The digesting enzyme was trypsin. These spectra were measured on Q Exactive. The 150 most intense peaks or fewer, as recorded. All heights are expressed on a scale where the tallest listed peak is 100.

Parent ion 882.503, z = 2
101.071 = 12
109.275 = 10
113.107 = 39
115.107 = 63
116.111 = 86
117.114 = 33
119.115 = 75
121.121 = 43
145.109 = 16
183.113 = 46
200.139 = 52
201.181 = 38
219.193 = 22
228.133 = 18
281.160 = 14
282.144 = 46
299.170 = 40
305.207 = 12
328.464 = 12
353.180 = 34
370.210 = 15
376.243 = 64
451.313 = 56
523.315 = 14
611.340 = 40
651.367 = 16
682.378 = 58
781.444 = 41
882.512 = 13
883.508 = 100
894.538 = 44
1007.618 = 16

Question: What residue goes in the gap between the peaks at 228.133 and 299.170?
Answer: The peaks are 71.037 apart, matching alanine (A) with residue mass 71.037.

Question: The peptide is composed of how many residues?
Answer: 14 residues long.

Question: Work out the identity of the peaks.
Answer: 451.313 y1; 611.340 y2; 682.378 y3; 781.444 y4; 894.538 y5; 1007.618 y6; 228.133 b2; 299.170 b3; 370.210 b4; 281.160 b3-H2O; 282.144 b3-NH3; 353.180 b4-NH3; 101.071 a1; 200.139 a2; 113.107 reporter; 115.107 reporter; 116.111 reporter; 117.114 reporter; 119.115 reporter; 121.121 reporter

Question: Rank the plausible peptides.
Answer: QVAASTAQLLVAC(+57.02)K(+304.21)
Confidence: 99%

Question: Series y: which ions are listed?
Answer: y1, y2, y3, y4, y5 and y6.

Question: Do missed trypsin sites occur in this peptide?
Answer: No, none.

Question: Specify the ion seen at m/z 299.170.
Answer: That peak, m/z 299.170, is b3: the first 3 residues (QVA), charge 1+.